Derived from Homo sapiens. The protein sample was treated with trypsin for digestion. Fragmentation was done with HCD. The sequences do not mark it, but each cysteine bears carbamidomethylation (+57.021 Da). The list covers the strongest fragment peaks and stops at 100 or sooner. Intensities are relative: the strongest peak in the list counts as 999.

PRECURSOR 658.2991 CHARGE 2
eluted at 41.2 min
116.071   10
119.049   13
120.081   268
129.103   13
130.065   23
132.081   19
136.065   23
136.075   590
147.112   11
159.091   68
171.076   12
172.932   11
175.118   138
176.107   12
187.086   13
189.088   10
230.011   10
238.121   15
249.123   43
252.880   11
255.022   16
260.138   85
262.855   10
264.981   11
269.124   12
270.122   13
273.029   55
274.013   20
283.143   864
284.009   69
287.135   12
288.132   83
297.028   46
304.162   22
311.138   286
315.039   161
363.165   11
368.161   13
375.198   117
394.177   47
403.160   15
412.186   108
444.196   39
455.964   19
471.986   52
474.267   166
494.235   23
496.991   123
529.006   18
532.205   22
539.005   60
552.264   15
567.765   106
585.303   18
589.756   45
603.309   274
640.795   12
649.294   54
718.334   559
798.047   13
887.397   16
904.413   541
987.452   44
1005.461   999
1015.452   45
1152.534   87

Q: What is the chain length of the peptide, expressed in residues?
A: 10 residues in total.

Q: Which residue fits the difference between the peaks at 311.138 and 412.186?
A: The spacing of 101.048 matches threonine (T), whose residue mass is 101.048.

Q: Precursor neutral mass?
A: Mass (neutral) 1314.584 Da, computed as (m/z − 1.00728) × 2.

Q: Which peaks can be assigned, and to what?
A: 175.118 = y1 +R; 304.162 = y2 +Q(deam); 375.198 = y3 +A; 474.267 = y4 +V; 603.309 = y5 +E; 718.334 = y6 +D; 904.413 = y7 +W; 1005.461 = y8 +T; 1152.534 = y9 +F; 311.138 = b2 +YF; 412.186 = b3 +T; 287.135 = y2-NH3; 585.303 = y5-H2O; 444.196 = y7-NH3^2+; 987.452 = y8-H2O; 567.765 = y9-H2O^2+; 394.177 = b3-H2O; 283.143 = a2; 649.294 = parent-H2O^2+; 249.123 = internal FT; 260.138 = internal TW-CO; 270.122 = internal TW-H2O; 288.132 = internal TW; 403.160 = internal TWD; 532.205 = internal TWDE; 120.081 = imm(F); 136.075 = imm(Y); 159.091 = imm(W)

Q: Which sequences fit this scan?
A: YFTWDEVAQ(deam)R (confidence 99%)

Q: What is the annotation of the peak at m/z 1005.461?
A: Ion: y8. m/z: 1005.461. Corresponds to the last 8 residues (TWDEVAQR), charge 1+.

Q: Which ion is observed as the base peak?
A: m/z 1005.461 is due to y8, that is, the last 8 residues (TWDEVAQR), charge 1+.

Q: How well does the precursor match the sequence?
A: The mass error is -3.4 ppm, as the calculated m/z is 658.3013.